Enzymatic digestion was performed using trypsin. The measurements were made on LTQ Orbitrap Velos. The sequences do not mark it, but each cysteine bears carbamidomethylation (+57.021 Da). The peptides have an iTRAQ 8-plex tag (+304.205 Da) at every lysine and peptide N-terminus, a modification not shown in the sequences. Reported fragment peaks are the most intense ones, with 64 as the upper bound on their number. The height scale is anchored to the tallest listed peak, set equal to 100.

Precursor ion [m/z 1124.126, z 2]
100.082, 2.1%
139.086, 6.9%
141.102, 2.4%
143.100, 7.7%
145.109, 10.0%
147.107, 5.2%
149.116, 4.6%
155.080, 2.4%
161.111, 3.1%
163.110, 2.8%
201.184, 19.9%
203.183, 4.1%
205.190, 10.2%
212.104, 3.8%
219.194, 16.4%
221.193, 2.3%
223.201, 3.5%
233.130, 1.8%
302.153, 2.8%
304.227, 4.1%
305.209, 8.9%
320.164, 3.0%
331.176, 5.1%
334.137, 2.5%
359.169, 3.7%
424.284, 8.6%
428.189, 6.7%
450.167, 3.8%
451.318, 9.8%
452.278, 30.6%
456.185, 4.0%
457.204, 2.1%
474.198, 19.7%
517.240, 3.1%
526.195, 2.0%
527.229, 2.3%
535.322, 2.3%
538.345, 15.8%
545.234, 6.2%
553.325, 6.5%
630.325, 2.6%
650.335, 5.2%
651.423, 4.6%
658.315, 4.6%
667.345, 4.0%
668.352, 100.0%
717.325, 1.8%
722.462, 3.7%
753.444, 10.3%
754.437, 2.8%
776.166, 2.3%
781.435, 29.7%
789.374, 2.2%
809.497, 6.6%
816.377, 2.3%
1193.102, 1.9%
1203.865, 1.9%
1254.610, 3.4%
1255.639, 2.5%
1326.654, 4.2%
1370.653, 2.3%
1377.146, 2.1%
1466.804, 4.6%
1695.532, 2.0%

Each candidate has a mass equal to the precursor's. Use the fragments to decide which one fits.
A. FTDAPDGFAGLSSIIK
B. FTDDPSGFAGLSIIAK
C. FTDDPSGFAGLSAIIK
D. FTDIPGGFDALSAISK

D, peptide FTDIPGGFDALSAISK.

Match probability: 99%
What each peak is: b3 = 668.35; b1 = 452.28; b4 = 781.44; internal-PGGFD = 474.20; y2 = 538.35; a4 = 753.44; y1 = 451.32; whole tag = 305.21; a1 = 424.28; y5 = 809.50; b2 = 553.33; internal-PGGFDA = 545.23; b3-H2O = 650.34; y12 = 1466.80; y3 = 651.42; y4 = 722.46; internal-PGGF = 359.17; b9 = 1254.61; internal-FDA = 334.14; internal-PG = 155.08